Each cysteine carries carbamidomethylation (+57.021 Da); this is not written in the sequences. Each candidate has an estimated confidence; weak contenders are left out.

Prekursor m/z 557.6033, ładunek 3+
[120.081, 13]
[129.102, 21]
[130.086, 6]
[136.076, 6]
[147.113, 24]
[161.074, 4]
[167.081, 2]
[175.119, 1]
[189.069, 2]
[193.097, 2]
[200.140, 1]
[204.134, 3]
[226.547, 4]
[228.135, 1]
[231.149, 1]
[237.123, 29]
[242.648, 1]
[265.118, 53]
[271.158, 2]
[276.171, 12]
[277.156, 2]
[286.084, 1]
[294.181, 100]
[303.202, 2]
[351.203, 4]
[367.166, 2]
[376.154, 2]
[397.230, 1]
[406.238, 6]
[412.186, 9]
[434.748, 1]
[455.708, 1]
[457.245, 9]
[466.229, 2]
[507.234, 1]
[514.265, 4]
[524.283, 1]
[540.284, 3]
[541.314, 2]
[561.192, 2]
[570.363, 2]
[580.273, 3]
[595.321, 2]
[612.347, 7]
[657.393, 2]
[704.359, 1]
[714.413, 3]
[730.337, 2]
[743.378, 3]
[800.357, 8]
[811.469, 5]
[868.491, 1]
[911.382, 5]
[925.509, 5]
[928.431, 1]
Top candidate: KLQNGAMQGYNDFGK (near certain)
Formula: C72H111N21O23S | Calculated mass: 1669.7882 Da | Explained intensity: 28% | From protein: Phospholipid-binding protein, PBP family (Ferpe_0486, H9UAT1) | Protein positions: 80-94 | Taxon: Fervidobacterium pennivorans | Measured neutral mass: 1669.788 Da | Order not shown by the fragments: K1-N4, M7-Q8, G9-Y10
Interpreted peaks: y1 (147.113), y2 (204.134), y3 (351.203), y4 (466.229), y5 (580.273), y7 (800.357), b4^2+ (242.648), b5 (541.314), b5^2+ (271.158), b6 (612.347), y1-18 (129.102), y1-17 (130.086), y8-17 (911.382), y8-18^2+ (455.708), b5-17 (524.283), b6-17 (595.321), imm F (120.081), imm Y (136.076)

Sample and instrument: Sample species: Fervidobacterium pennivorans DSM 9078. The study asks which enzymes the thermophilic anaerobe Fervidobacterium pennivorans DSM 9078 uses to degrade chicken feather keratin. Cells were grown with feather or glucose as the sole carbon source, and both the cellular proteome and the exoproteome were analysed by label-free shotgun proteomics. Experimental condition: strain: DSM 9078; genome: CP003260. Protease: trypsin. Acquired on Orbitrap Exploris 480.